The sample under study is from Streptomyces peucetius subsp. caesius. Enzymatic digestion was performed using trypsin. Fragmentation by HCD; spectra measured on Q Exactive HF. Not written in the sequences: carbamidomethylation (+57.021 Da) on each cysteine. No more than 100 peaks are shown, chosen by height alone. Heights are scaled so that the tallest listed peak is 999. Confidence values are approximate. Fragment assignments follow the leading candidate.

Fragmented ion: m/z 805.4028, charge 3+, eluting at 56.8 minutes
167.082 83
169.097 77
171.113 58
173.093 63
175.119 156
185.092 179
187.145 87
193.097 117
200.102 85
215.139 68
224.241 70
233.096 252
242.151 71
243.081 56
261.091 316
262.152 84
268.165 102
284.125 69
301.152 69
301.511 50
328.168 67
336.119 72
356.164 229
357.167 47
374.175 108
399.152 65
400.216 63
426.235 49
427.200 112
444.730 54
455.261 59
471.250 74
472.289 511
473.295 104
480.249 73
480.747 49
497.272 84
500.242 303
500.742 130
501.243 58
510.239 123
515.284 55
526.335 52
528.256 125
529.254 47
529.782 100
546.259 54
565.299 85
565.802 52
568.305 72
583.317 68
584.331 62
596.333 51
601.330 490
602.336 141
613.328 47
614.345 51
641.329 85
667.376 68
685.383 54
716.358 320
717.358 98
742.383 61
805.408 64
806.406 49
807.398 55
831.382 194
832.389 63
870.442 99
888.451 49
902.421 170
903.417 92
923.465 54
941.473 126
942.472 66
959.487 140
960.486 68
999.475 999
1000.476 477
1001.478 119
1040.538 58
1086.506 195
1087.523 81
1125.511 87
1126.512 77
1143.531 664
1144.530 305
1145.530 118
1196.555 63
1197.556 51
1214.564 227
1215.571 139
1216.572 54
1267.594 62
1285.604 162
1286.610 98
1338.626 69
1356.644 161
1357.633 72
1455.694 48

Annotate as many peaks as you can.
175.119 = y1 +R, 262.152 = y2 +S, 472.289 = y4 +PI, 601.330 = y5 +E, 716.358 = y6 +D, 831.382 = y7 +D, 902.421 = y8 +A, 999.475 = y9 +P, 500.242 = y9^2+, 1086.506 = y10 +S, 1143.531 = y11 +G, 1214.564 = y12 +A, 1285.604 = y13 +A, 1356.644 = y14 +A, 261.091 = b2 +EM, 374.175 = b3 +L, 546.259 = b5 +AT, 888.451 = b9, 959.487 = b10 +A, 455.261 = y4-17, 583.317 = y5-18, 1125.511 = y11-18, 1196.555 = y12-18, 1267.594 = y13-18, 1338.626 = y14-18, 243.081 = b2-18, 356.164 = b3-18, 427.200 = b4-18, 641.329 = b6-18, 742.383 = b7-18, 870.442 = b9-18, 941.473 = b10-18, 1040.538 = b11-18, 233.096 = a2, 167.082 = SP-18 internal, 169.097 = PA internal, 171.113 = AV internal, 173.093 = AT internal, 185.092 = SP internal, 187.145 = TL-28 internal, 200.102 = GAA internal, 215.139 = TL internal, 242.151 = AAV internal, 284.125 = PAD internal, 301.152 = TGAA internal, 399.152 = PADD internal, 357.167 = b3-18 isotope, 473.295 = y4 isotope, 500.742 = y9^2+ isotope, 501.243 = y9^2+ 2nd isotope, 602.336 = y5 isotope, 717.358 = y6 isotope, 832.389 = y7 isotope, 903.417 = y8 isotope, 942.472 = b10-18 isotope, 960.486 = b10 isotope, 1000.476 = y9 isotope, 1001.478 = y9 2nd isotope, 1126.512 = y11-18 isotope, 1144.530 = y11 isotope, 1145.530 = y11 2nd isotope, 1197.556 = y12-18 isotope, 1215.571 = y12 isotope, 1216.572 = y12 2nd isotope, 1286.610 = y13 isotope

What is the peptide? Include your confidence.
EMLATLTGAAVAAAGSPADDEPISR (99%)

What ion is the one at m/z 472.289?
Assignment for m/z 472.289: y4, i.e. the last 4 residues (PISR), charge 1+.

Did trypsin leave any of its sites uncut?
Missed cleavages: none.